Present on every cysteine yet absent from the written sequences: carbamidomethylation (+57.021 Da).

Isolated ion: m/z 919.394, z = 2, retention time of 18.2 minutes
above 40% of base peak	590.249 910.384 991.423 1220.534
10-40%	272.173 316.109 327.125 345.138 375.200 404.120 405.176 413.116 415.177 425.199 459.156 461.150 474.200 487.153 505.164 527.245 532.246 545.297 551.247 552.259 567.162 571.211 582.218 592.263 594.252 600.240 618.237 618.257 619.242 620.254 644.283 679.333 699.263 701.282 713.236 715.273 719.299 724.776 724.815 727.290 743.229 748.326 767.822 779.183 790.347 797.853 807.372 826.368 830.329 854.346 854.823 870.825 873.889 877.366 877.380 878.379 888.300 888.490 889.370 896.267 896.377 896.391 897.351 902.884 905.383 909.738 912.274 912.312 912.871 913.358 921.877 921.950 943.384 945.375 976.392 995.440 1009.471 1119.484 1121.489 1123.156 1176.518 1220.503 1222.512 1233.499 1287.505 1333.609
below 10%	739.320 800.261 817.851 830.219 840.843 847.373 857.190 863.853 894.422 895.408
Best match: no reliable match
Precursor neutral mass: 1836.773 Da

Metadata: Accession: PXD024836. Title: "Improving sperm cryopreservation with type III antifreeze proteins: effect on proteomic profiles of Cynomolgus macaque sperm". Recorded for this sample: organism: Macaca fascicularis; material: sperm. Cleavage enzyme: trypsin. Recorded on timsTOF Pro.